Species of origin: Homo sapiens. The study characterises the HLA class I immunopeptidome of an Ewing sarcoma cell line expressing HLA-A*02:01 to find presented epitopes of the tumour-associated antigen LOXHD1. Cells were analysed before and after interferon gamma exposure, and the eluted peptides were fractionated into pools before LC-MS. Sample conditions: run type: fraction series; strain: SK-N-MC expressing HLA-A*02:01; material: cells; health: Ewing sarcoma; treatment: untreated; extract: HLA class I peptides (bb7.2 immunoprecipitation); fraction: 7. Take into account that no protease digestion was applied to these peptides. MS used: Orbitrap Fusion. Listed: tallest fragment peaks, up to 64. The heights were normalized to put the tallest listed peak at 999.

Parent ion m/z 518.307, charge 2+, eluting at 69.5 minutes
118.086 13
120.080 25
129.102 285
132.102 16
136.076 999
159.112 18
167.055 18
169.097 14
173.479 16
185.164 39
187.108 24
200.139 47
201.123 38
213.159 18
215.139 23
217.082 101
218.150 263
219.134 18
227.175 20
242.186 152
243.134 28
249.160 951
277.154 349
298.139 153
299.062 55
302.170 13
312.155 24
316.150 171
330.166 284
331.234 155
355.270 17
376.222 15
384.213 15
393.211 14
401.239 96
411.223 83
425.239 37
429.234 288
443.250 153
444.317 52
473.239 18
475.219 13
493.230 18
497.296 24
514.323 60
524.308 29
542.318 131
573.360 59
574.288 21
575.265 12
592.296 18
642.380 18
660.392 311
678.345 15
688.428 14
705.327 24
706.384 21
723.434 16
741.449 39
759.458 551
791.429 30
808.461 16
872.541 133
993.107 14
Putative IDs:
1. YLVSEILKA [99%]
Modified residues: none; Molecular formula: C49H82N10O14; Theoretical neutral mass: 1034.6012 Da; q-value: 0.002; Observed mass: 1034.599 Da; Stretches of unproven order: K8-A9
Matched peaks:
imm(Y): 136.08
a2: 249.16
y7: 759.46
b2: 277.15
y6: 660.39
internal-LVSE: 429.23
internal-SEI: 330.17
y2: 218.15
internal-VSE: 316.15
y3: 331.23
internal-VSE-H2O: 298.14
internal-SEIL: 443.25
internal-LK: 242.19
y8: 872.54
internal-SE: 217.08
y5: 573.36
y4: 444.32
y2-H2O: 200.14
internal-LV-CO: 185.16
y7-H2O: 741.45
y2-NH3: 201.12
internal-EI: 243.13
internal-SEI-H2O: 312.16
internal-VS: 187.11
internal-EI-CO: 215.14
b5-H2O: 574.29
internal-IL: 227.18
internal-LV: 213.16
y6-H2O: 642.38
b5: 592.30
internal-VS-CO: 159.11
internal-ILK: 355.27
b3: 376.22
internal-VS-H2O: 169.10